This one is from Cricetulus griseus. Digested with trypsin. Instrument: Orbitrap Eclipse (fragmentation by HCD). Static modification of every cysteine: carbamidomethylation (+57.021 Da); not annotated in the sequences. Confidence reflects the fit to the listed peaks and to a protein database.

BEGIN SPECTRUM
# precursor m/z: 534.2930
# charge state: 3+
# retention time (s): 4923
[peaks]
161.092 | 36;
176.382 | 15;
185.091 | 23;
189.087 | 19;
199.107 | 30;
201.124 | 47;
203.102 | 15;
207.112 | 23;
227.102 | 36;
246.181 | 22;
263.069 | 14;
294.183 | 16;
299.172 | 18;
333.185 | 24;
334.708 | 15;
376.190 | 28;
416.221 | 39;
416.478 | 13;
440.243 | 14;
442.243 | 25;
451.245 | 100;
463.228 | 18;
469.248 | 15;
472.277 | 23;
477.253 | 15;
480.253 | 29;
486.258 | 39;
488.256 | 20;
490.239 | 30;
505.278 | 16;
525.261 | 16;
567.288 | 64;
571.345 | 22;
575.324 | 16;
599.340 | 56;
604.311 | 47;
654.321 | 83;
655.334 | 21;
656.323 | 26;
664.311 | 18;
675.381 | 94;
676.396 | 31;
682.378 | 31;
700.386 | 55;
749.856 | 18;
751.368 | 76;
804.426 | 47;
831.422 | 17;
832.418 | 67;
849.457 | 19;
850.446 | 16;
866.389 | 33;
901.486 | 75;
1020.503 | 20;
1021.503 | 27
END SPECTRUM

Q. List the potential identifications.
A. DLKEITPEGLQMVK
Reliability: 99%

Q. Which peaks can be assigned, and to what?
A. a2 201.124 | y2 246.181 | GLQ internal 299.172 | y8-H2O^2 442.243 | y8^2 451.245 | KEIT internal 472.277 | b4 486.258 | y4-NH3 488.256 | y4 505.278 | a5 571.345 | b5 599.340 | b11-NH3^2 604.311 | y6 675.381 | b6-H2O 682.378 | b6 700.386 | y7 804.426 | y8 901.486

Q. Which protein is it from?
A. Bifunctional phosphoribosylaminoimidazole carboxylase/phosphoribosylaminoimidazole succinocarboxamide synthetase (A0A8C2QN90), residues 225 to 238; the same sequence is also encoded elsewhere (other genes: 1).

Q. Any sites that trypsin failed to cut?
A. The peptide has 1, after K3.

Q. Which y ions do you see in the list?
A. y2, y4, y6, y7 and y8.